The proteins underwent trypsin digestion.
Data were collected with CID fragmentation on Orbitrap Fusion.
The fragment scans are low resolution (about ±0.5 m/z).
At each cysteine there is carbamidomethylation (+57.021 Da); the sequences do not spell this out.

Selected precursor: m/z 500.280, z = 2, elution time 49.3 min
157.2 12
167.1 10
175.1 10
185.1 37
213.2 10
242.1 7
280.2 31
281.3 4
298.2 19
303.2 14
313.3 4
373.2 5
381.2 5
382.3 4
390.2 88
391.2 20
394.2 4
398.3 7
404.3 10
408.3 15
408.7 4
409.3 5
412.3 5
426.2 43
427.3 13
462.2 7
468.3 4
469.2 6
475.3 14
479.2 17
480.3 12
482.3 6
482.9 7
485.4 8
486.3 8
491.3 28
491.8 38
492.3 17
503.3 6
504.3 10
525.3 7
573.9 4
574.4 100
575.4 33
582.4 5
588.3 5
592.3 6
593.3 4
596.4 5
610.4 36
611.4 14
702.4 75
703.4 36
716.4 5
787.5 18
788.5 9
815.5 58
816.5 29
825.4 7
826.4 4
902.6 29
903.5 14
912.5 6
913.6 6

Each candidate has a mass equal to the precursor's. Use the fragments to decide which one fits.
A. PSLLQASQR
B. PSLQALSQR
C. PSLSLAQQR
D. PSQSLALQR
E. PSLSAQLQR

Select B (PSLQALSQR). The b and y ions that match come to 11 for A, 14 for B, 9 for C, 8 for D and 9 for E.

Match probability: 0.99
Identified fragments: y1 at 175.1, y2 at 303.2, y3 at 390.2, y4 at 503.3, y5 at 574.4, y6 at 702.4, y7 at 815.5, y8 at 902.6, b2 at 185.1, b3 at 298.2, b4 at 426.2, b6 at 610.4, b8 at 825.4, y3-NH3 at 373.2, b2-H2O at 167.1, b3-H2O at 280.2, b5-H2O at 479.2, b6-H2O at 592.3, a4 at 398.3, a6 at 582.4, a2 or y1-H2O at 157.2, b4-H2O or y7++ at 408.3, parent-H2O++ at 491.3, y3 isotope at 391.2, b4 isotope at 427.3, y5 isotope at 575.4, b6 isotope at 611.4, y6 isotope at 703.4, y7 isotope at 816.5, b8 isotope at 826.4, y8 isotope at 903.5